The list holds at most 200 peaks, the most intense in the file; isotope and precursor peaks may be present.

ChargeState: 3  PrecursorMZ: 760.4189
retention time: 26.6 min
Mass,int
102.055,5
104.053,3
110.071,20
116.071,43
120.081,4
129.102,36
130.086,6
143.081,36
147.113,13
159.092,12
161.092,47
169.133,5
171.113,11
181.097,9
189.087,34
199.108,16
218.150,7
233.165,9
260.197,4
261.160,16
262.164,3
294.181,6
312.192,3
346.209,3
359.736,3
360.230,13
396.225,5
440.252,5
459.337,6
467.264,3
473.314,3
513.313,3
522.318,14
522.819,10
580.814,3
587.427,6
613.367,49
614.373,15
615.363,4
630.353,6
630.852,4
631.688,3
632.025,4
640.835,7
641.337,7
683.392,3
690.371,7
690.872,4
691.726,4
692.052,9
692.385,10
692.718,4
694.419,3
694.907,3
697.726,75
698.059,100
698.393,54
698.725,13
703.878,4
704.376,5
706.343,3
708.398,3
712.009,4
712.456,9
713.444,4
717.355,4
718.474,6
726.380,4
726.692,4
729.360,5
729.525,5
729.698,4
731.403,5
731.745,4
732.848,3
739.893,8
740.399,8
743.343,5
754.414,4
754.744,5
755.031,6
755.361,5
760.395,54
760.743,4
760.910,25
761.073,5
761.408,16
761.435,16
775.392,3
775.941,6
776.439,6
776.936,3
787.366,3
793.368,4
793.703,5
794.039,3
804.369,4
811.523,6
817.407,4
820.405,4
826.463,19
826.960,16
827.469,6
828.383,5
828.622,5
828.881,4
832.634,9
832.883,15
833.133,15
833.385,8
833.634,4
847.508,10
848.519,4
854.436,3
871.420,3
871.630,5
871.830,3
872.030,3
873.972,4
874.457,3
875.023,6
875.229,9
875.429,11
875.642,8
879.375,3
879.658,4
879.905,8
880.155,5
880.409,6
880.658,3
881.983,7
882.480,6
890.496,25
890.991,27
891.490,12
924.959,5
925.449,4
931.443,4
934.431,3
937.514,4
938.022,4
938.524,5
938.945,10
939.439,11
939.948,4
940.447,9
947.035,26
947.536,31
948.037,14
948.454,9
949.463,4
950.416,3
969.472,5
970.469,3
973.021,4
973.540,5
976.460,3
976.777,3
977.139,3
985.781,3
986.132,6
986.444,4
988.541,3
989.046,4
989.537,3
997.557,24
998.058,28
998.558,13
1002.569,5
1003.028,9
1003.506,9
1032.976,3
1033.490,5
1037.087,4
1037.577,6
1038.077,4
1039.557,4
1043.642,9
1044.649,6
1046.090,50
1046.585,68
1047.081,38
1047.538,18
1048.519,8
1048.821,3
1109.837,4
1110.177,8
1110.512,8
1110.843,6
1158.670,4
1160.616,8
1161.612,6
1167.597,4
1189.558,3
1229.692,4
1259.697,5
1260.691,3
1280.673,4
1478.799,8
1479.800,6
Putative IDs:
* STPTLQTYYREKVVPGLQAK (good)
Elemental formula: C103H167N27O31 | Cleavages seen: 11 of 19 | Protein: Large ribosomal subunit protein uL5 (rplE, B2UQM3) | Protein's organism: Akkermansia muciniphila | Order not fixed by the main ion series: Y8-V14, P15-L17
Peak assignments:
mz,ion
698.059,y18^3 isotope
697.726,y18^3
1046.585,y18^2 isotope
698.393,y18^3 2nd isotope
1046.090,y18^2
613.367,y6
161.092,a2
1047.081,y18^2 2nd isotope
129.102,y1-H2O
189.087,b2
947.536,y16^2 isotope
998.058,y17^2 isotope
890.991,y15^2 isotope
947.035,y16^2
890.496,y15^2
997.557,y17^2
826.463,y14^2
826.960,y14^2 isotope
614.373,y6 isotope
948.037,y16^2 2nd isotope
998.558,y17^2 2nd isotope
698.725,y18^3 3rd isotope
147.113,y1
891.490,y15^2 2nd isotope
881.983,y15-NH3^2
218.150,y2
775.941,y13^2
294.181,internal PTL-H2O
827.469,y14^2 2nd isotope
130.086,y1-NH3
776.439,y13^2 isotope
1037.577,y18-NH3^2
882.480,y15-NH3^2 isotope
754.744,p-H2O^3 isotope
102.055,Imm-E
440.252,internal PTLQ
731.403,y19^3
396.225,internal PGLQ
754.414,p-H2O^3
1038.077,y18-NH3^2 isotope
1037.087,y18-H2O^2
346.209,y3
776.936,y13^2 2nd isotope
513.313,internal REKV
312.192,internal PTL
467.264,internal PGLQA
Further peaks fit a co-eluting peptide: IFVIVQDDKDLSK [z=2] - b2 261.160, b3 360.230, b4 473.314, y7 820.405, y9 1047.538, y10 1160.616

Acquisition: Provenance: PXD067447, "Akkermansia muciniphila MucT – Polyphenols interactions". The sample material stems from Akkermansia muciniphila ATCC BAA-835. Recorded for this sample: strain: MucT (ATCC BAA-835); material: cells; medium: basal medium; treatment: vehicle control; time: 12 h. The digestion used trypsin. Which instrument and fragmentation? Orbitrap Exploris 480 and HCD.